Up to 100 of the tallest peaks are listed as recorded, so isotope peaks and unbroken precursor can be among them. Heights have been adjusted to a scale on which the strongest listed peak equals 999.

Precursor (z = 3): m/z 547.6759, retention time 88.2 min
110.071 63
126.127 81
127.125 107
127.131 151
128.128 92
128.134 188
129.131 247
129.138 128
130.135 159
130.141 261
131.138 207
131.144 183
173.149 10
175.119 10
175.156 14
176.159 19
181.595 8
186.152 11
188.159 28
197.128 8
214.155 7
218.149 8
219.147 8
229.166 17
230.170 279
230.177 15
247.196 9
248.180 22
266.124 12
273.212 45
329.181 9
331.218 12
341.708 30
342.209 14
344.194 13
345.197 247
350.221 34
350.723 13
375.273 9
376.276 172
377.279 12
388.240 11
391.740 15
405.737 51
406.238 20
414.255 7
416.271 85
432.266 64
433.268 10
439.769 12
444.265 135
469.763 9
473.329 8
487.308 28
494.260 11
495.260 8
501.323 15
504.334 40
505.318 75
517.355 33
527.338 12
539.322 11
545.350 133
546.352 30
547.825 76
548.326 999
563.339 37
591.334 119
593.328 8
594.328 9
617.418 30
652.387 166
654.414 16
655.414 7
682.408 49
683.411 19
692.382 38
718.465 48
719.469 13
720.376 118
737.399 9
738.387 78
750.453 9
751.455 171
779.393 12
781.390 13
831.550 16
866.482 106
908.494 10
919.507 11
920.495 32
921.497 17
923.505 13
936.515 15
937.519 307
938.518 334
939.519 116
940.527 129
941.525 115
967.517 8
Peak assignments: 110.071 is imm(H), 126.127 is reporter, 127.125 is reporter, 127.131 is reporter, 128.128 is reporter, 128.134 is reporter, 129.131 is reporter, 129.138 is reporter, 130.135 is reporter, 130.141 is reporter, 131.138 is reporter, 131.144 is reporter, 230.170 is cleaved tag, 331.218 is b1, 341.708 is b4^2, 342.209 is b4^2 13C, 376.276 is y1, 377.279 is y1 13C, 405.737 is b5^2, 406.238 is b5^2 13C, 414.255 is b2-H2O, 432.266 is b2, 433.268 is b2 13C, 487.308 is y2-NH3, 504.334 is y2, 517.355 is a3, 527.338 is b3-H2O, 545.350 is b3, 546.352 is b3 13C, 617.418 is y3, 654.414 is a4, 655.414 is a4 13C, 682.408 is b4, 683.411 is b4 13C, 718.465 is y4, 719.469 is y4 13C, 831.550 is y5
Top candidate: [+229.1629]-TTIHQLTLQK[+229.1629]
Match confidence: 0.99
Alternative assignments: none close
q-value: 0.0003
Order not fixed by the main ion series: none

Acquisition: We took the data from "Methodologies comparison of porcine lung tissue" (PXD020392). organism=Sus scrofa domesticus. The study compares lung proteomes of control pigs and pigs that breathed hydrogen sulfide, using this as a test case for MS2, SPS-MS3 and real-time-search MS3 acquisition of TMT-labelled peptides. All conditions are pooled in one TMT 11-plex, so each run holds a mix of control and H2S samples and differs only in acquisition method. Proteolytic enzyme: trypsin. Instrument = Orbitrap Fusion Lumos; fragmentation = HCD.